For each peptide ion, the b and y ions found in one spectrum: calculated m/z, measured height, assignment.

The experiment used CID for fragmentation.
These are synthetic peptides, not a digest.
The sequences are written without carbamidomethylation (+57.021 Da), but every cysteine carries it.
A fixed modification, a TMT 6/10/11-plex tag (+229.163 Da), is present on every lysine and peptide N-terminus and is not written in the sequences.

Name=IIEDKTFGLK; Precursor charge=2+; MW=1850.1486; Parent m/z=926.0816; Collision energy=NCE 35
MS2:
343.254(140) b1
376.276(240) y1
456.338(140) b2
489.360(80) y2
529.337(70) b5 2+
546.381(160) y3
576.381(999) y6 2+
579.860(30) b6 2+
585.381(160) b3
633.895(170) y7 2+
653.395(60) b7 2+
681.905(150) b8 2+
693.450(160) y4
698.416(120) y8 2+
700.408(639) b4
738.447(170) b9 2+
754.958(130) y9 2+
794.497(210) y5
1057.666(130) b5
1151.755(619) y6
1158.714(70) b6
1266.782(140) y7
1305.782(100) b7
1362.803(80) b8
1395.825(140) y8
1475.887(170) b9
1508.909(180) y9
//

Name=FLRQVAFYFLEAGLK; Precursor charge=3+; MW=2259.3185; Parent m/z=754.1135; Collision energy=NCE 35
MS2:
376.276(450) y1
377.239(140) b1
387.745(20) b4 2+
430.276(20) y6 2+
437.279(10) b5 2+
472.798(50) b6 2+
489.360(310) y2
490.323(140) b2
503.810(50) y7 2+
546.381(769) y3
585.342(70) y8 2+
617.418(480) y4
627.863(390) b8 2+
646.424(70) b3
694.395(90) y10 2+
701.398(879) b9 2+
743.929(110) y11 2+
746.461(440) y5
757.940(10) b10 2+
774.482(30) b4
807.958(20) y12 2+
822.461(999) b11 2+
857.980(819) b12 2+
859.545(260) y6
873.551(30) b5
886.490(420) b13 2+
943.032(430) b14 2+
944.588(250) b6
1006.613(70) y7
1091.656(40) b7
1169.677(10) y8
1254.720(30) b8
1316.745(10) y9
1401.788(20) b9
1514.872(10) b10
//

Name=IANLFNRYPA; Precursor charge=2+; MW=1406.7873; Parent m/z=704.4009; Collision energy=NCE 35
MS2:
343.254(230) b1
350.171(30) y3
384.195(20) y6 2+
414.291(120) b2
506.272(50) y4
528.334(210) b3
529.819(999) b7 2+
611.351(490) b8 2+
620.315(110) y5
641.418(350) b4
659.877(170) b9 2+
767.383(190) y6
788.487(260) b5
880.468(130) y7
902.530(160) b6
994.510(250) y8
1058.631(60) b7
1065.548(679) y9
1221.694(70) b8
//